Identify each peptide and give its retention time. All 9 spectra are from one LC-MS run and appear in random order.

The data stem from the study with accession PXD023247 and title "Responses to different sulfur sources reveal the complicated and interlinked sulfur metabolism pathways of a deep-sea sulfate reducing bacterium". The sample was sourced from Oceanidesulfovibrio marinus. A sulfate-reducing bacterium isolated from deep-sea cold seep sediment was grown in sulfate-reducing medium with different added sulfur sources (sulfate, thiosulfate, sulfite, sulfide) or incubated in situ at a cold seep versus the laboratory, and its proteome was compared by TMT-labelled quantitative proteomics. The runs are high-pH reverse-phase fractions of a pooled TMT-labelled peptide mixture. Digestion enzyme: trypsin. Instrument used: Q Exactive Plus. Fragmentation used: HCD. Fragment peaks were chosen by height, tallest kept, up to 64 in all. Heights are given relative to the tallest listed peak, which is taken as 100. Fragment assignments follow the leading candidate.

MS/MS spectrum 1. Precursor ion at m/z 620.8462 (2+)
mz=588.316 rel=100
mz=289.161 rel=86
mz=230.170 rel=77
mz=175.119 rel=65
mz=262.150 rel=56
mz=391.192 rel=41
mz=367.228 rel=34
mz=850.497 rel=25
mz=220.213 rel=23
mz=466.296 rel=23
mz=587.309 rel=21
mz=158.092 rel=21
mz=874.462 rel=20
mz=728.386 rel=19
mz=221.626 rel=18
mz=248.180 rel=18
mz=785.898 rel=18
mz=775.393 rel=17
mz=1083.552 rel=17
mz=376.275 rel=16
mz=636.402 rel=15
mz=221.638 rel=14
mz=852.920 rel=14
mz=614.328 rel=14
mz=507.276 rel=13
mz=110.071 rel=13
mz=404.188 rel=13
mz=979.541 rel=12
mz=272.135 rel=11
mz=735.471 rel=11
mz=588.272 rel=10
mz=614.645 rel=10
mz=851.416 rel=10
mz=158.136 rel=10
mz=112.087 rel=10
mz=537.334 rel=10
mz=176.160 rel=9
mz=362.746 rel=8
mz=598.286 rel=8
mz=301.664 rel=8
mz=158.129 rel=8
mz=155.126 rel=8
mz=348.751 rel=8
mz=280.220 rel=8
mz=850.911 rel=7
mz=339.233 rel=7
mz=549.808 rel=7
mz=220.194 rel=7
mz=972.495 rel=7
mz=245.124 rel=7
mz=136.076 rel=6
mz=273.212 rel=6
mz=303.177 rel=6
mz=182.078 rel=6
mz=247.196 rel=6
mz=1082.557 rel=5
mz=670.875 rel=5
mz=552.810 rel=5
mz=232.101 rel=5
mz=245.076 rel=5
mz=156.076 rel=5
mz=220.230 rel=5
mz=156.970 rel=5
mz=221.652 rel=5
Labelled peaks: 175.12 (y1); 262.15 (y2); 391.19 (y3); 775.39 (y7); 874.46 (y8); 367.23 (b1); 466.30 (b2); 537.33 (b3); 636.40 (b4); 735.47 (b5); 850.50 (b6); 979.54 (b7); 158.09 (y1-17); 245.12 (y2-17); 339.23 (a1); 110.07 (imm H); 112.09 (imm R-17); 230.17 (tag ion)
Candidate: (+229.16)-HVAVVDESR, probability 99%
RT (min): 12.1

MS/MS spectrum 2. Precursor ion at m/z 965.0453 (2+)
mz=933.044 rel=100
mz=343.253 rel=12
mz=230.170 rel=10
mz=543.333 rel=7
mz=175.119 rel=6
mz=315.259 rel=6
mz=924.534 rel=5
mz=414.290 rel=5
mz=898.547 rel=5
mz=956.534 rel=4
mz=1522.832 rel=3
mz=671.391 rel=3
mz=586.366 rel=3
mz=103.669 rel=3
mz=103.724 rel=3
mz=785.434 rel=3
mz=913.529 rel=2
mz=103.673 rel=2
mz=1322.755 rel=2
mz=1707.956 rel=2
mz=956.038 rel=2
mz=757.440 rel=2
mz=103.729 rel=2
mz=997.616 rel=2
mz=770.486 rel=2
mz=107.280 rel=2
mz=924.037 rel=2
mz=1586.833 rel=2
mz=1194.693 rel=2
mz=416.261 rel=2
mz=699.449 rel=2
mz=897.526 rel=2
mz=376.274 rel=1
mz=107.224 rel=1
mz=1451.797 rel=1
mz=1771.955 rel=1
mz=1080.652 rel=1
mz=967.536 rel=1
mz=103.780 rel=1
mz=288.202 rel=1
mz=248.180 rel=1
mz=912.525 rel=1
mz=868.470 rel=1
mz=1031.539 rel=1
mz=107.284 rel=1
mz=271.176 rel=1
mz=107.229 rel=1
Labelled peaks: 175.12 (y1); 288.20 (y2); 416.26 (y3); 586.37 (y5); 699.45 (y6); 770.49 (y7); 898.55 (y9); 997.62 (y10); 1586.83 (y15); 343.25 (b1); 414.29 (b2); 543.33 (b3); 671.39 (b4); 785.43 (b5); 1031.54 (b7); 271.18 (y2-17); 1080.65 (y11-64); 1194.69 (y12-64); 1322.76 (y13-64); 1451.80 (y14-64); 1522.83 (y15-64); 868.47 (b6-64); 967.54 (b7-64); 315.26 (a1); 757.44 (a5); 933.04 (parent-64^2); 956.04 (parent-18^2); 956.53 (parent-17^2); 230.17 (tag ion)
Candidate: (+229.16)-IAEQNM(+15.99)VGAALGLQLR, probability 99%
RT (min): 43.7

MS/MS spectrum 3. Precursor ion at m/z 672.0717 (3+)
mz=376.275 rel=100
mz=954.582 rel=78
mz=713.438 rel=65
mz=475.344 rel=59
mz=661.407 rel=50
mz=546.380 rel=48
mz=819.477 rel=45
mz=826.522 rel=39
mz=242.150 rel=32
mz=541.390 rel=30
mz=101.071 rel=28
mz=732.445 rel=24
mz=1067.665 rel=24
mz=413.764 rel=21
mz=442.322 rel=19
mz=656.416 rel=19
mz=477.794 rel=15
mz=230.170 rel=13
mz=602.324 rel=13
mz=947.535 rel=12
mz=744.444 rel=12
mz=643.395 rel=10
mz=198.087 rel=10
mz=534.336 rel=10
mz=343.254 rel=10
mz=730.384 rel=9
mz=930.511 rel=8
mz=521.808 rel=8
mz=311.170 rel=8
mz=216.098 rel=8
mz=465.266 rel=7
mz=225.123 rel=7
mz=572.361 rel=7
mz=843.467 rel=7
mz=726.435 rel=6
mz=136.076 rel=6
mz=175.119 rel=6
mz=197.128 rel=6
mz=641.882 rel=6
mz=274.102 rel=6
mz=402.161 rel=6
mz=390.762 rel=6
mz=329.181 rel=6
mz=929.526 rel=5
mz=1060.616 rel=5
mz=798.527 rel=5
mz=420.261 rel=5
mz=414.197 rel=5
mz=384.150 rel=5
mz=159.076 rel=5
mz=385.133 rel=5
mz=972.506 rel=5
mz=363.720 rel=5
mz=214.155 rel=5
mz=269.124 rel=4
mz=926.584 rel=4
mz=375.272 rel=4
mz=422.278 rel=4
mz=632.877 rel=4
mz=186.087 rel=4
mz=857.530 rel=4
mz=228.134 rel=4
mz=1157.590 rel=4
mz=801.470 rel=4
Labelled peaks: 376.28 (y1); 475.34 (y2); 546.38 (y3); 661.41 (y4); 732.45 (y5); 819.48 (y6); 947.54 (y7); 1060.62 (y8); 343.25 (b1); 442.32 (b2); 541.39 (b3); 656.42 (b4); 713.44 (b5); 826.52 (b6); 954.58 (b7); 1067.67 (b8); 643.40 (y4-18); 801.47 (y6-18); 929.53 (y7-18); 930.51 (y7-17); 465.27 (y7-18^2); 521.81 (y8-18^2); 798.53 (a6); 926.58 (a7); 159.08 (internal SA); 198.09 (internal QS-18); 214.16 (internal LQ-28); 216.10 (internal QS); 242.15 (internal LQ); 274.10 (internal SAD); 311.17 (internal IQS-18); 329.18 (internal IQS); 402.16 (internal QSAD); 414.20 (internal N(+0.98)GLQ); 101.07 (imm Q); 230.17 (tag ion)
Candidate: (+229.16)-IVVN(+0.98)GLQIQSADAVK(+229.16), probability 99%
RT (min): 45.1

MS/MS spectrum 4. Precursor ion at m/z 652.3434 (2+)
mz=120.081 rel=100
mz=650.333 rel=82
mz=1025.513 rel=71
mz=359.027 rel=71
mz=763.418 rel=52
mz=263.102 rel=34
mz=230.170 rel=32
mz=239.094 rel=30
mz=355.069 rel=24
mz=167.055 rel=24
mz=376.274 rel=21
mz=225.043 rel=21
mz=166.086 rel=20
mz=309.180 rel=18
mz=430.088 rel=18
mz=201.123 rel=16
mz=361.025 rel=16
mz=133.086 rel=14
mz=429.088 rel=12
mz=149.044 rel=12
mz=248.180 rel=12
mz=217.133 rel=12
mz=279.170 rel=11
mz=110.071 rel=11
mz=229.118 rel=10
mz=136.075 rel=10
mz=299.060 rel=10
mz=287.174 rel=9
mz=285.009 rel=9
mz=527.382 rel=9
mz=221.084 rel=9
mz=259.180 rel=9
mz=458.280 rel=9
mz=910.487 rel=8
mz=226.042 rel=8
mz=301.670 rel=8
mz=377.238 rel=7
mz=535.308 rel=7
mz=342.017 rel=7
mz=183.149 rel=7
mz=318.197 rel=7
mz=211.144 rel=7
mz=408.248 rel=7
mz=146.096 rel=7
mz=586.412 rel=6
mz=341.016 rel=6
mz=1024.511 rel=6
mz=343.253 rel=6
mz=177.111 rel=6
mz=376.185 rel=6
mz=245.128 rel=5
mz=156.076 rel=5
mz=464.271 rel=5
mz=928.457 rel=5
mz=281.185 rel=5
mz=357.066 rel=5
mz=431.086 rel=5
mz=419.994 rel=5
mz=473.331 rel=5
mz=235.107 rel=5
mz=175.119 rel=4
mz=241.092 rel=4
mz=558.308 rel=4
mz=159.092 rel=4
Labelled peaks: 166.09 (y1); 279.17 (y2); 377.24 (b1); 464.27 (b2); 535.31 (b3); 650.33 (b4); 763.42 (b5); 910.49 (b6); 1025.51 (b7); 376.19 (y3-18); 120.08 (imm F); 230.17 (tag ion)
Candidate: (+229.16)-FSADIFDLF, probability 99%
RT (min): 57.9

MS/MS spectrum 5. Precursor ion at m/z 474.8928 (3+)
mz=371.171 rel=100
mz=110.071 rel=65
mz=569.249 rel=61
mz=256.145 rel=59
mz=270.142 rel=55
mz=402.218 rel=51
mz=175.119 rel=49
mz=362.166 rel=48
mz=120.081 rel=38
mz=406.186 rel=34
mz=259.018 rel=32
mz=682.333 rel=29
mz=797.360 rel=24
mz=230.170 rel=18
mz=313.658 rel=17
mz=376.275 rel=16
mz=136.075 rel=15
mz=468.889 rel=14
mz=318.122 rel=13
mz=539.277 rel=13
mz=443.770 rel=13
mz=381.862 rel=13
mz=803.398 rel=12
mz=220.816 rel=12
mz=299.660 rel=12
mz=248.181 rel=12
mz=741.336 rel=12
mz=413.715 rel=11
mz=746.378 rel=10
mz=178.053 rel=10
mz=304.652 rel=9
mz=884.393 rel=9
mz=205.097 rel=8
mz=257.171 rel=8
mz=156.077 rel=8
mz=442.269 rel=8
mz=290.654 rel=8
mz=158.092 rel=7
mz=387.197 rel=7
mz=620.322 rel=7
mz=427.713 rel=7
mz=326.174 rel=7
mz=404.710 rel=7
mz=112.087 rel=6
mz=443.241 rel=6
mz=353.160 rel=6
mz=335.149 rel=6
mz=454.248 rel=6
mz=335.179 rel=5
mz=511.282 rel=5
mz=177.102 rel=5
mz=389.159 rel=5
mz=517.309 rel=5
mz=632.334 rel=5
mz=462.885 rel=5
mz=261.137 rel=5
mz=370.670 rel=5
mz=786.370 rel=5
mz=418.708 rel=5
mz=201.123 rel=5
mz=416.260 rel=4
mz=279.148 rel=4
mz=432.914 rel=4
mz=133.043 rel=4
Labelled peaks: 175.12 (y1); 335.15 (y2); 406.19 (y3); 569.25 (y4); 682.33 (y5); 797.36 (y6); 884.39 (y7); 402.22 (b2); 539.28 (b3); 270.14 (b3^2); 313.66 (b4^2); 741.34 (b5); 371.17 (b5^2); 427.71 (b6^2); 158.09 (y1-17); 318.12 (y2-17); 389.16 (y3-17); 261.14 (b3-18^2); 304.65 (b4-18^2); 362.17 (b5-18^2); 418.71 (b6-18^2); 511.28 (a3); 468.89 (parent-18^3); 110.07 (imm H); 112.09 (imm R-17); 133.04 (imm C(cam)); 136.08 (imm Y); 230.17 (tag ion)
Candidate: (+229.16)-GDHSDIYAC(+57.02)R, probability 99%
RT (min): 10.3

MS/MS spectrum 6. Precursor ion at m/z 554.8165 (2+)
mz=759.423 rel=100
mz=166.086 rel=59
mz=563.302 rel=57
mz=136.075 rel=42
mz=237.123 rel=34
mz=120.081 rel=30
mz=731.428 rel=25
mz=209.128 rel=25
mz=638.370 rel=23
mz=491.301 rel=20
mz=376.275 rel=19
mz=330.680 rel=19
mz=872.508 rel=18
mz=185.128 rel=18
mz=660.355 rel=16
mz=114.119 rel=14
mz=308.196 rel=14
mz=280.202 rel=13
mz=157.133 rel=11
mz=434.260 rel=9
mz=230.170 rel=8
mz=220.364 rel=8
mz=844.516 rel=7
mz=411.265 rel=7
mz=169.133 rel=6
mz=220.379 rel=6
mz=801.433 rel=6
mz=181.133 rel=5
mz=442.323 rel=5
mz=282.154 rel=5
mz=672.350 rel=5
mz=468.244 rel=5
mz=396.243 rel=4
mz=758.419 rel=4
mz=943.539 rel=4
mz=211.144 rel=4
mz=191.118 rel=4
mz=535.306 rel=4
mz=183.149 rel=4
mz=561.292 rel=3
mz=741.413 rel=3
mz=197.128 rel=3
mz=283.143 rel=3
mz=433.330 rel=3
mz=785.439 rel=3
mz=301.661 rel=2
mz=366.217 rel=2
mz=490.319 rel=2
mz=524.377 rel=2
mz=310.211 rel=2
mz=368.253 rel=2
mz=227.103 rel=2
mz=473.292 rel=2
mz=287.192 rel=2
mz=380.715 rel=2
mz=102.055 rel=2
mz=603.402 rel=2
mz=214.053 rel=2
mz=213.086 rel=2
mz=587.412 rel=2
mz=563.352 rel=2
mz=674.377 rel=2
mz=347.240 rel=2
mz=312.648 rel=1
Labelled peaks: 166.09 (y1); 237.12 (y2); 287.19 (b1); 434.26 (b2); 563.30 (b3); 660.36 (b4); 759.42 (b5); 872.51 (b6); 943.54 (b7); 741.41 (b5-18); 535.31 (a3); 731.43 (a5); 844.52 (a6); 157.13 (internal LA-28); 169.13 (internal PV-28); 185.13 (internal LA); 197.13 (internal PV); 227.10 (internal EP); 310.21 (internal PVL); 102.06 (imm E); 120.08 (imm F); 230.17 (tag ion)
Candidate: (+229.16)-GFEPVLAF, probability 99%
RT (min): 57.2

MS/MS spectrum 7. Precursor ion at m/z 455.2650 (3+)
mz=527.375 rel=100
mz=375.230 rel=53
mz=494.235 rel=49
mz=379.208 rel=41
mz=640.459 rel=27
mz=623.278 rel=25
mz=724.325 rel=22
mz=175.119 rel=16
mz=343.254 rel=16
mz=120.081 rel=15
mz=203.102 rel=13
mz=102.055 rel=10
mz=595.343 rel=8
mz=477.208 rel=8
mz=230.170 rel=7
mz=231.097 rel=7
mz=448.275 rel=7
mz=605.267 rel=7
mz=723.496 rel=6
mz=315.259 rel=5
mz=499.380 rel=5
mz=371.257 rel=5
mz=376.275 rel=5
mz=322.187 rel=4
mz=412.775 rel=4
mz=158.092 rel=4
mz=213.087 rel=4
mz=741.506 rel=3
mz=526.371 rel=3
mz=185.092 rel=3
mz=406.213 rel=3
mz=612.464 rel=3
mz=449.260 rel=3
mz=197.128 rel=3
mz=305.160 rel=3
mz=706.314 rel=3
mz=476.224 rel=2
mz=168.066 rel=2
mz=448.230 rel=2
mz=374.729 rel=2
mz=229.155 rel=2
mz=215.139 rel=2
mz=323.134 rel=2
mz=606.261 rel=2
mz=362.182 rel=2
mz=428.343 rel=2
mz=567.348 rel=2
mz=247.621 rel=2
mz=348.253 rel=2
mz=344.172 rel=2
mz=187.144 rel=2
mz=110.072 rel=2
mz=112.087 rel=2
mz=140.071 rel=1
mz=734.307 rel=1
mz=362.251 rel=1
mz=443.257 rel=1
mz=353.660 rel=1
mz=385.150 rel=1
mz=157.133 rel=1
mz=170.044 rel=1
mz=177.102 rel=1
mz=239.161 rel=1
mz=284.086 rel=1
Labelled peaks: 175.12 (y1); 322.19 (y2); 379.21 (y3); 494.24 (y4); 247.62 (y4^2); 623.28 (y5); 724.33 (y6); 343.25 (b1); 527.38 (b3); 640.46 (b4); 741.51 (b5); 158.09 (y1-17); 305.16 (y2-17); 362.18 (y3-17); 476.22 (y4-18); 477.21 (y4-17); 605.27 (y5-18); 706.31 (y6-18); 353.66 (y6-18^2); 723.50 (b5-18); 315.26 (a1); 428.34 (a2); 499.38 (a3); 612.46 (a4); 449.26 (parent-18^3); 187.14 (internal IT-28); 197.13 (internal IT-18); 203.10 (internal TE-28); 213.09 (internal TE-18); 215.14 (internal IT); 231.10 (internal TE); 102.06 (imm E); 112.09 (imm R-17); 120.08 (imm F); 230.17 (tag ion)
Candidate: (+229.16)-ILAITEN(+0.98)GFR, probability 99%
RT (min): 45.0

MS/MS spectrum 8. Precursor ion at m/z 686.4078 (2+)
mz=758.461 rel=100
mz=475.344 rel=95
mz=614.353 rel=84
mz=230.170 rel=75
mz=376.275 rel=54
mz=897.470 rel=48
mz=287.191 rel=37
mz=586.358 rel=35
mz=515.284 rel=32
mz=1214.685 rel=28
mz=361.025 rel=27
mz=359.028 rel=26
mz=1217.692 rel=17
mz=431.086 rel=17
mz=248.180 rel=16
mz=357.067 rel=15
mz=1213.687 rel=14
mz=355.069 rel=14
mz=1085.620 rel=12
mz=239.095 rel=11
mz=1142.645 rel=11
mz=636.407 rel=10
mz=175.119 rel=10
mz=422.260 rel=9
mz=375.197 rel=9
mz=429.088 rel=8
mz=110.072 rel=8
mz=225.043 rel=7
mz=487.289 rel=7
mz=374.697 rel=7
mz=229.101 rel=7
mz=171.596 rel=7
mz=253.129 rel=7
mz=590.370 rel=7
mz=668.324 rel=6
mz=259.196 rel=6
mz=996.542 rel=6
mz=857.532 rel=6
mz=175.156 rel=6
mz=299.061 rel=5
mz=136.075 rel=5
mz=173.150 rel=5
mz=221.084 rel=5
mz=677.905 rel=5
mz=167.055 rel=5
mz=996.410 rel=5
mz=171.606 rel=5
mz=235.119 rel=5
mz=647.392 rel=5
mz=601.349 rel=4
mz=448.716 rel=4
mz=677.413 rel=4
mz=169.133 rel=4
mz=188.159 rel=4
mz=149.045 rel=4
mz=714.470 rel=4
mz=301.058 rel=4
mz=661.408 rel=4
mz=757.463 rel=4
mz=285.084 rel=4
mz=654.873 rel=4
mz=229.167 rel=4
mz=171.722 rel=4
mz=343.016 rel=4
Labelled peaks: 376.28 (y1); 475.34 (y2); 590.37 (y3); 661.41 (y4); 758.46 (y5); 857.53 (y6); 1085.62 (y8); 287.19 (b1); 515.28 (b3); 614.35 (b4); 897.47 (b7); 996.54 (b8); 259.20 (a1); 487.29 (a3); 586.36 (a4); 229.10 (internal PM); 230.17 (tag ion)
Candidate: (+229.16)-GPMVPADVK(+229.16), probability 99%
RT (min): 31.4

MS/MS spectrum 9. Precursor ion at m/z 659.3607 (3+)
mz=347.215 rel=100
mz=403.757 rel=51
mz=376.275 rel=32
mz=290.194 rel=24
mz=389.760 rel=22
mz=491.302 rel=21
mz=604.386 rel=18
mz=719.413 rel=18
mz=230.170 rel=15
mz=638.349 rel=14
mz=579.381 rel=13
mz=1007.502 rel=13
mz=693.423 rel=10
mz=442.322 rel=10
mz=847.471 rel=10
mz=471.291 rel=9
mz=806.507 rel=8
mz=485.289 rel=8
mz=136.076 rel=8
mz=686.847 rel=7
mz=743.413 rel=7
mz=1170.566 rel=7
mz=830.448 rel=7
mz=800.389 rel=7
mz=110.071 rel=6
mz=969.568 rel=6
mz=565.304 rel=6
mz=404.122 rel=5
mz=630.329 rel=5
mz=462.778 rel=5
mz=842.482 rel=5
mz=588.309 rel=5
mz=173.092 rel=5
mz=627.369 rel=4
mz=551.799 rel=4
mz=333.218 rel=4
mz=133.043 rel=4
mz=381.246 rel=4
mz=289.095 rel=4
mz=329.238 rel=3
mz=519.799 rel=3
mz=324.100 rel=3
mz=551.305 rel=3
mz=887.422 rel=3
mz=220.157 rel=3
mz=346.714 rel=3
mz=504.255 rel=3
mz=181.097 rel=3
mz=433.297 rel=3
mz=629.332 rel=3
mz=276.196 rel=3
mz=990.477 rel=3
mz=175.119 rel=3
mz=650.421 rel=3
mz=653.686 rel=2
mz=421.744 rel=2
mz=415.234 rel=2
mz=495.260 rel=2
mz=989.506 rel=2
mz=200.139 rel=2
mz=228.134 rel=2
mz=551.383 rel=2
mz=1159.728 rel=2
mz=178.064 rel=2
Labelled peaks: 376.28 (y1); 491.30 (y2); 604.39 (y3); 719.41 (y4); 847.47 (y5); 1007.50 (y6); 504.26 (y6^2); 1170.57 (y7); 329.24 (b1); 442.32 (b2); 579.38 (b3); 290.19 (b3^2); 693.42 (b4); 347.22 (b4^2); 806.51 (b5); 403.76 (b5^2); 969.57 (b6); 485.29 (b6^2); 565.30 (b7^2); 629.33 (b8^2); 686.85 (b9^2); 830.45 (y5-17); 415.23 (y5-18^2); 990.48 (y6-17); 551.38 (a3); 653.69 (parent-17^3); 200.14 (internal NL-28); 228.13 (internal NL); 289.10 (internal C(+57.02)Q); 324.10 (internal YC(+57.02)); 404.12 (internal C(+57.02)QD); 110.07 (imm H); 133.04 (imm C(cam)); 136.08 (imm Y); 230.17 (tag ion)
Candidate: (+229.16)-VLHNLYC(+57.02)QDLDK(+229.16), probability 99%
RT (min): 34.1